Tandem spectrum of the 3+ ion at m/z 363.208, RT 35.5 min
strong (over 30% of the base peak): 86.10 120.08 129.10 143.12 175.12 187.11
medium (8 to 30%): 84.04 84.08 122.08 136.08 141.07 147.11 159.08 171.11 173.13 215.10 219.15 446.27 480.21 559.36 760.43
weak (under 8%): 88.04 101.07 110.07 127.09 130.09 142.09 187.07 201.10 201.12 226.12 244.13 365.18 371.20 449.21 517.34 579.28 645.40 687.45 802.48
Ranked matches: {"DVIDQTLKR": "99%"}
PTMs: none; Molecular formula: C46H82N14O16; Explained intensity: 39%; Protein match: GTPase Der (PANT1444_LOCUS11736, A0A7S0ER96); Residues: 239-247; Precursor neutral mass: 1086.602 Da
Peak annotations: 175.12 = y1, 517.34 = y4, 645.40 = y5, 760.43 = y6, 215.10 = b2, 88.04 = a1, 187.11 = a2, 84.04 = immonium Q-NH3, 84.08 = immonium K-NH3, 86.10 = immonium L/I, 101.07 = immonium Q

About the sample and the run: Experimental condition: method: Q Exactive HF. Protease for the digest: trypsin. Fragmented using HCD.